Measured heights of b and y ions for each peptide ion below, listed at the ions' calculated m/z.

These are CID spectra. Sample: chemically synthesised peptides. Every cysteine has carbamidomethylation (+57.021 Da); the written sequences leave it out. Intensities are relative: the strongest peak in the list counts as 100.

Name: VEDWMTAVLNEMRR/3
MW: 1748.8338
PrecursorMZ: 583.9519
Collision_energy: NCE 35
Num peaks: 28
166.114 1 y2^2
175.119 1 y1
229.118 6 b2
296.155 1 y4^2
331.220 1 y2
344.145 2 b3
353.177 1 y5^2
459.253 1 y7^2
462.261 1 y3
494.771 3 y8^2
530.225 1 b4
545.295 6 y9^2
591.303 1 y4
610.816 6 y10^2
661.265 1 b5
703.855 14 y11^2
761.369 100 y12^2
762.313 17 b6
788.368 1 b13^2
818.430 1 y6
825.890 21 y13^2
833.350 1 b7
917.499 1 y7
932.418 1 b8
988.536 1 y8
1045.502 1 b9
1089.583 1 y9
1288.588 1 b11

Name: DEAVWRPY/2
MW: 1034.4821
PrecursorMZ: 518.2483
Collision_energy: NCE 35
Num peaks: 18
182.081 1 y1
245.077 18 b2
279.134 29 y2
316.114 34 b3
360.695 1 y5^2
379.185 1 b6^2
396.214 2 y6^2
415.182 61 b4
427.711 2 b7^2
435.235 20 y3
460.735 1 y7^2
601.262 14 b5
621.314 100 y4
720.383 17 y5
757.363 34 b6
791.420 20 y6
854.416 1 b7
920.462 1 y7

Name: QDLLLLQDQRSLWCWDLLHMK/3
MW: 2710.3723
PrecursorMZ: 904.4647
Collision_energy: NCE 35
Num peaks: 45
278.153 1 y2
321.194 1 y5^2
357.177 8 b3
415.212 6 y3
470.261 7 b4
528.296 7 y4
551.762 6 y8^2
583.345 5 b5
612.341 6 b10^2
641.380 21 y5
644.802 10 y9^2
655.857 6 b11^2
696.429 7 b6
701.344 4 y10^2
712.399 5 b12^2
744.860 5 y11^2
756.407 16 y6
805.438 14 b13^2
822.911 8 y12^2
824.488 4 b7
885.454 8 b14^2
886.940 79 y13^2
939.515 8 b8
942.487 20 y7
944.453 29 y14^2
978.493 5 b15^2
1008.483 52 y15^2
1036.007 3 b16^2
1065.025 100 y16^2
1067.573 6 b9
1102.517 24 y8
1149.091 4 b18^2
1178.109 39 y18^2
1217.620 14 b19^2
1223.674 3 b10
1283.141 6 b20^2
1288.597 26 y9
1292.164 3 y20^2
1310.706 2 b11
1401.681 2 y10
1423.790 7 b12
1488.713 4 y11
1609.870 3 b13
1644.814 1 y12
1772.872 1 y13

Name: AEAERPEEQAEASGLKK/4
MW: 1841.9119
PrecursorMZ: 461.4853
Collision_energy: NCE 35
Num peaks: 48
130.102 1 y3^3
138.108 2 y2^2
147.113 2 y1
194.650 1 y3^2
201.087 100 b2
223.160 1 y4^2
266.676 5 y5^2
272.124 7 b3
275.208 2 y2
279.138 2 b5^2
311.178 1 y9^3
327.664 1 b6^2
354.193 1 y10^3
366.716 3 y7^2
388.292 2 y3
392.185 1 b7^2
397.207 1 y11^3
401.167 2 b4
402.235 8 y8^2
429.558 6 y12^3
445.313 10 y4
466.264 4 y9^2
520.736 8 b9^2
530.785 5 y10^2
532.345 11 y5
556.254 13 b10^2
557.268 4 b5
566.276 1 b16^3
595.307 5 y11^2
603.382 15 y6
620.776 12 b11^2
643.833 7 y12^2
654.321 1 b6
656.294 4 b12^2
721.884 2 y13^2
728.321 1 b14^2
732.425 8 y7
783.363 1 b7
784.863 1 b15^2
786.405 1 y14^2
803.462 4 y8
821.923 1 y15^2
848.910 1 b16^2
886.445 1 y16^2
912.406 1 b8
931.521 1 y9
1040.464 1 b9
1111.501 1 b10

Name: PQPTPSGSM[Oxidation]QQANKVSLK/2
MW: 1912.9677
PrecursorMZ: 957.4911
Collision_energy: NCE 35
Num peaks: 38
323.171 1 b3
347.229 3 y3
424.219 3 b4
446.297 2 y4
508.298 1 y9^2
521.272 1 b5
574.392 3 y5
608.304 1 b6
625.332 1 y11^2
653.843 1 y12^2
665.325 1 b7
688.435 2 y6
697.359 1 y13^2
734.846 1 b14^2
752.357 2 b8
759.472 2 y7
784.380 1 b15^2
827.896 2 b16^2
844.935 100 y16^2
884.438 4 b17^2
887.531 1 y8
899.393 1 b9
1015.589 1 y9
1027.451 1 b10
1155.510 1 b11
1162.625 1 y10
1226.547 1 b12
1249.657 1 y11
1306.678 2 y12
1340.590 1 b13
1393.710 1 y13
1468.685 2 b14
1490.763 12 y14
1567.753 2 b15
1591.811 1 y15
1654.785 1 b16
1688.864 7 y16
1767.869 1 b17

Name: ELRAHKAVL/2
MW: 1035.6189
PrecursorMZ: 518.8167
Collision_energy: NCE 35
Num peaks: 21
231.170 5 y2
243.134 1 b2
284.184 1 y5^2
302.207 1 y3
319.703 1 y6^2
368.217 19 b6^2
397.753 1 y7^2
399.235 2 b3
403.735 32 b7^2
430.302 9 y4
453.269 100 b8^2
454.295 26 y8^2
470.272 2 b4
567.361 1 y5
607.331 11 b5
638.398 1 y6
735.426 8 b6
794.500 1 y7
806.463 8 b7
905.532 1 b8
907.584 1 y8

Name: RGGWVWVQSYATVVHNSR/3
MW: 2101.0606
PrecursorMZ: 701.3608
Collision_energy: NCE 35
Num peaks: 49
229.119 1 b4^2
257.130 6 y4^2
262.151 4 y2
271.151 2 b3
278.653 1 b5^2
306.664 7 y5^2
356.198 6 y6^2
376.194 17 y3
406.722 14 y7^2
421.227 9 b7^2
442.241 12 y8^2
457.231 14 b4
485.256 6 b8^2
513.253 68 y4
523.773 12 y9^2
528.772 22 b9^2
556.299 38 b5
567.289 11 y10^2
610.304 27 b10^2
612.321 100 y5
631.318 14 y11^2
645.823 28 b11^2
680.852 21 y12^2
711.390 36 y6
742.378 44 b6
745.881 9 b13^2
773.892 6 y13^2
795.415 6 b14^2
812.437 61 y7
823.426 6 y14^2
841.447 43 b7
863.944 16 b15^2
883.474 60 y8
916.466 9 y15^2
920.966 58 b16^2
964.482 8 b17^2
969.505 27 b8
973.487 7 y17^2
1046.538 24 y9
1056.537 18 b9
1133.570 17 y10
1219.601 11 b10
1261.628 7 y11
1290.638 6 b11
1360.697 1 y12
1391.686 3 b12
1490.754 5 b13
1546.776 1 y13
1589.822 4 b14

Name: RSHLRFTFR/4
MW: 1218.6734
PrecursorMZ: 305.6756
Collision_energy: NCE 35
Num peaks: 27
122.574 1 b2^2
161.597 1 y2^2
165.433 1 b4^3
175.119 4 y1
191.103 9 b3^2
212.121 1 y3^2
217.466 2 b5^3
244.140 7 b2
247.645 1 b4^2
266.489 1 b6^3
280.501 1 y6^3
285.655 2 y4^2
322.187 8 y2
326.187 24 y7^3
349.195 1 b8^3
355.198 7 y8^3
363.706 23 y5^2
381.199 7 b3
399.230 1 b6^2
420.248 100 y6^2
423.235 2 y3
449.754 1 b7^2
488.777 2 y7^2
494.283 1 b4
523.288 1 b8^2
532.293 2 y8^2
570.303 1 y4

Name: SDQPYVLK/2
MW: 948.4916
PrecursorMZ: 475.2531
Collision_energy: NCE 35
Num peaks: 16
147.113 4 y1
203.066 18 b2
260.197 18 y2
310.194 1 y5^2
331.125 16 b3
359.265 4 y3
374.224 33 y6^2
428.178 1 b4
431.737 4 y7^2
522.329 3 y4
591.241 2 b5
619.381 100 y5
690.309 8 b6
747.440 41 y6
803.393 9 b7
862.467 1 y7

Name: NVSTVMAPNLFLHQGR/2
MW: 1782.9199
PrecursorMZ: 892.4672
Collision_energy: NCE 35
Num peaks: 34
301.151 1 b3
360.199 3 y3
402.198 1 b4
497.258 8 y4
501.267 2 b5
541.299 3 y9^2
576.817 2 y10^2
610.342 7 y5
632.307 4 b6
642.338 4 y11^2
691.872 5 y12^2
703.344 7 b7
742.396 7 y13^2
757.410 64 y6
776.901 4 b14^2
785.912 100 y14^2
800.397 2 b8
805.411 2 b15^2
835.446 6 y15^2
870.494 9 y7
914.440 1 b9
984.537 3 y8
1027.524 3 b10
1081.590 95 y9
1152.627 42 y10
1174.593 2 b11
1283.668 45 y11
1287.677 2 b12
1382.736 9 y12
1424.735 5 b13
1483.784 4 y13
1552.794 3 b14
1570.816 5 y14
1609.816 1 b15

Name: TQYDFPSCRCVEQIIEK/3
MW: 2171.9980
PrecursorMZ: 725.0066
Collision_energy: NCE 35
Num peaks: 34
230.114 4 b2
276.155 1 y2
380.216 1 y6^2
389.239 1 y3
393.177 1 b3
502.324 1 y4
508.204 1 b4
578.248 1 b9^2
587.816 1 y9^2
630.382 1 y5
655.272 2 b5
658.263 1 b10^2
667.831 1 y10^2
711.347 1 y11^2
752.325 1 b6
759.874 11 y12^2
772.319 1 b12^2
833.408 15 y13^2
836.348 1 b13^2
839.357 1 b7
858.493 1 y7
890.921 21 y14^2
892.890 1 b14^2
949.432 1 b15^2
972.453 100 y15^2
999.388 1 b8
1013.953 1 b16^2
1018.524 1 y8
1036.482 1 y16^2
1155.489 1 b9
1174.625 1 y9
1315.519 1 b10
1414.588 1 b11
1543.630 1 b12

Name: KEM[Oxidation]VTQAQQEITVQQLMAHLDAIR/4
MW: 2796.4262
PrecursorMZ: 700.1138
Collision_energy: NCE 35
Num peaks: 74
203.094 1 b3^2
242.142 1 y6^3
258.145 1 b2
265.821 1 y7^3
288.203 2 y2
294.179 1 y5^2
303.152 1 b5^2
347.195 1 y9^3
359.240 5 y3
362.709 3 y6^2
367.181 3 b6^2
398.227 3 y7^2
402.700 9 b7^2
405.180 2 b3
432.568 2 y11^3
463.747 10 y8^2
465.591 4 y12^3
466.729 7 b8^2
474.267 4 y4
499.273 6 y13^3
504.249 11 b4
520.289 7 y9^2
530.758 10 b9^2
579.982 4 y15^3
584.319 14 y10^2
587.351 14 y5
595.280 23 b10^2
605.296 17 b5
622.668 15 y16^3
648.348 34 y11^2
651.822 17 b11^2
665.354 16 y17^3
689.034 15 y18^3
702.345 1 b12^2
724.410 5 y6
731.720 8 y19^3
733.355 17 b6
737.701 4 b19^3
748.406 100 y13^2
751.880 28 b13^2
765.402 8 y20^3
775.396 2 b20^3
795.447 7 y7
798.425 9 y21^3
804.948 66 y14^2
813.738 6 b21^3
815.909 6 b14^2
837.417 4 b22^3
847.437 4 y22^3
869.469 65 y15^2
879.938 5 b15^2
890.451 9 y23^3
926.488 7 y8
932.451 15 b8
933.499 64 y16^2
936.480 12 b16^2
997.528 7 y17^2
1002.000 3 b17^2
1033.047 2 y18^2
1037.519 5 b18^2
1039.572 2 y9
1060.509 3 b9
1097.076 1 y19^2
1106.048 1 b19^2
1147.600 1 y20^2
1162.590 1 b20^2
1167.630 3 y10
1189.552 2 b10
1255.623 1 b22^2
1270.652 1 y22^2
1295.689 1 y11
1302.636 1 b11
1403.683 1 b12
1502.752 1 b13

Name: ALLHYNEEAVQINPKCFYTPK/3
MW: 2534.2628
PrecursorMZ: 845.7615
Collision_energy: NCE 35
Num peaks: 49
244.166 8 y2
254.642 2 y4^2
298.213 5 b3
299.671 4 b5^2
328.176 6 y5^2
345.213 12 y3
408.191 14 y6^2
421.214 5 b7^2
435.271 21 b4
472.239 10 y7^2
508.277 14 y4
520.765 42 y8^2
521.254 42 b9^2
577.787 36 y9^2
598.335 43 b5
634.329 27 y10^2
655.345 13 y5
691.359 41 b12^2
698.358 35 y11^2
712.378 26 b6
747.892 64 y12^2
748.381 54 b13^2
815.376 77 y6
841.420 1 b7
912.453 25 y15^2
940.970 17 b16^2
943.471 21 y7
969.475 100 y16^2
970.463 75 b8
1014.504 24 b17^2
1040.523 59 y8
1041.500 95 b9
1096.036 20 b18^2
1119.536 92 y18^2
1140.568 68 b10
1146.560 53 b19^2
1154.566 52 y9
1176.078 15 y19^2
1195.086 19 b20^2
1232.620 23 y20^2
1267.650 12 y10
1268.627 41 b11
1381.711 21 b12
1395.709 10 y11
1494.777 4 y12
1495.754 19 b13
1592.807 2 b14
1720.902 2 b15
1823.900 3 y15

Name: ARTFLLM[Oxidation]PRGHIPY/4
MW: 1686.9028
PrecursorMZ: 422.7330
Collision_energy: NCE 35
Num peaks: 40
165.100 1 b3^2
182.081 2 y1
228.146 1 b2
238.634 2 b4^2
248.138 1 y6^3
265.142 1 y4^2
279.134 10 y2
280.489 2 y7^3
295.176 21 b5^2
329.193 3 b3
329.501 3 y8^3
351.719 3 b6^2
367.195 11 y9^3
387.218 1 b10^3
392.218 1 y3
404.890 19 y10^3
432.905 1 b11^3
453.913 2 y11^3
470.599 3 b12^3
473.763 1 b8^2
476.262 22 b4
487.595 1 y12^3
493.747 17 y8^2
502.950 1 b13^3
529.277 1 y4
539.629 1 y13^3
550.289 100 y9^2
580.324 1 b10^2
586.298 1 y5
589.346 5 b5
606.832 25 y10^2
648.853 3 b11^2
680.366 1 y11^2
702.430 1 b6
705.395 1 b12^2
742.399 1 y6
808.940 1 y13^2
839.452 1 y7
849.465 1 b7
986.488 1 y8